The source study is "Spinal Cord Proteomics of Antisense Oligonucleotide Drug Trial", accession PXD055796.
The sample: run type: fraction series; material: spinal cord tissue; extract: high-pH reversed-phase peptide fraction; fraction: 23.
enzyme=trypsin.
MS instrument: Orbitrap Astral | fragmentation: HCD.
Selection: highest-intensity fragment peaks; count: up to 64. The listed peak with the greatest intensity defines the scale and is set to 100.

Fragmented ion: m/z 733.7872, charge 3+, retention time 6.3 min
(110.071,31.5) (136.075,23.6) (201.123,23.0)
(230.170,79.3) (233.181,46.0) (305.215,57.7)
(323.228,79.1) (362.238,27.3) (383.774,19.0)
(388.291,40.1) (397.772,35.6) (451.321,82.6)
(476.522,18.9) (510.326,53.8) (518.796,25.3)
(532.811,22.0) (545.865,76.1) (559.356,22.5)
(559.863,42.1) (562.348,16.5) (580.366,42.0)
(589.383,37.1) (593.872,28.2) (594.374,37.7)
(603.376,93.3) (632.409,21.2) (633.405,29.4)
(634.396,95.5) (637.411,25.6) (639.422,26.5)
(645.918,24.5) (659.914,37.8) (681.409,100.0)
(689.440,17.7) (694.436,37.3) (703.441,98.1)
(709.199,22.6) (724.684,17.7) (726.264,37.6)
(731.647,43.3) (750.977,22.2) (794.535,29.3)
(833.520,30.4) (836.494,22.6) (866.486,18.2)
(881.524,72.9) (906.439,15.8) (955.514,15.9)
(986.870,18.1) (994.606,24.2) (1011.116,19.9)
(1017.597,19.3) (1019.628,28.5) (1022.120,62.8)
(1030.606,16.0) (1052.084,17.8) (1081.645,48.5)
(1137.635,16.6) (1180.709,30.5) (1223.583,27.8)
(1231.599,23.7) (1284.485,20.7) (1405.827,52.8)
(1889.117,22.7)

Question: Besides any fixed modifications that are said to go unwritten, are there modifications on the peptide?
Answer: Yes, the peptide bears a TMTpro tag on the N-terminus, a TMTpro tag on K2 and a TMTpro tag on K12.

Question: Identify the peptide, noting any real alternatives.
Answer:
* [TMTpro]-GK[TMTpro]PQVSISITEK[TMTpro]	99%

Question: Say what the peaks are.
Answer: 201.123 internal SI | 305.215 intact tag | 362.238 b1 | 397.772 b2++ | 451.321 y1 | 510.326 b4++ | 532.811 y7-NH3++ | 559.863 b5++ | 562.348 y2-H2O | 580.366 y2 | 594.374 b6-H2O++ | 603.376 b6++ | 659.914 b7++ | 681.409 y3 | 694.436 b8-H2O++ | 703.441 b8++ | 750.977 b9-H2O++ | 794.535 b2 | 881.524 y5 | 994.606 y6 | 1081.645 y7 | 1180.709 y8 | 1405.827 y10

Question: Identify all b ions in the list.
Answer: b1, b2, b4, b5, b6, b7 and b8.

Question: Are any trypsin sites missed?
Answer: None present.

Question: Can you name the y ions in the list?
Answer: y1, y2, y3, y5, y6, y7, y8 and y10.